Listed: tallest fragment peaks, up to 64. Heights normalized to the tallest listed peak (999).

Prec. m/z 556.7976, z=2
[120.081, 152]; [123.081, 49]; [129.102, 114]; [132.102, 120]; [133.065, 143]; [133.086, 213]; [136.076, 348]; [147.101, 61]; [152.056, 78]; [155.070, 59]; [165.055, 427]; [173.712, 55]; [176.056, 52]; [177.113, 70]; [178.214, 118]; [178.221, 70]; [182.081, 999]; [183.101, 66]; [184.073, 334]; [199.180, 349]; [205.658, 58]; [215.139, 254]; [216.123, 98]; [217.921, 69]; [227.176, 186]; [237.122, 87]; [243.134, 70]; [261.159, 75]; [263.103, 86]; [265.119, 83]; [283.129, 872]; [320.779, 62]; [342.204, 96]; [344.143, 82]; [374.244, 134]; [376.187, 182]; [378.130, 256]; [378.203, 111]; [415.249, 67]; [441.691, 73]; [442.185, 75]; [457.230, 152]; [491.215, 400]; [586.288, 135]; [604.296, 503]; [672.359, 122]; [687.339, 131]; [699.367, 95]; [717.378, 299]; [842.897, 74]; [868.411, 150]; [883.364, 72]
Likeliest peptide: LLDDFLLTY
ID confidence: 99%
Modifications: none; Molecular formula: C54H81N9O16; Monoisotopic mass: 1111.5801 Da; Precursor mass error: +0.5 ppm; Share of listed intensity explained: 66%; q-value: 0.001; Measured neutral mass: 1111.581 Da; Stretches of unproven order: none
Identified fragments:
| m/z | ion |
|---|---|
| 120.081 | imm(F) |
| 136.076 | imm(Y) |
| 182.081 | y1 |
| 199.180 | a2 |
| 215.139 | LT internal |
| 227.176 | b2 |
| 261.159 | FL internal |
| 263.103 | DF internal |
| 265.119 | y2-H2O |
| 283.129 | y2 |
| 342.204 | b3 |
| 344.143 | LDD internal |
| 374.244 | FLL internal |
| 376.187 | DFL internal |
| 378.130 | DDF internal |
| 378.203 | y3-H2O |
| 457.230 | b4 |
| 491.215 | LDDF internal |
| 586.288 | b5-H2O |
| 604.296 | b5 |
| 699.367 | b6-H2O |
| 717.378 | b6 |
| 868.411 | y7-H2O |

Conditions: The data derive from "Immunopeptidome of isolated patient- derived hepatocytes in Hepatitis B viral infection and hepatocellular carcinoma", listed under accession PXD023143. Sample origin: Homo sapiens. The sample: extract: HLA-I bound peptides (immunoprecipitation). Sample preparation did not include digestion with a protease. Tandem mass spectra were obtained on Orbitrap Fusion Lumos by means of HCD fragmentation.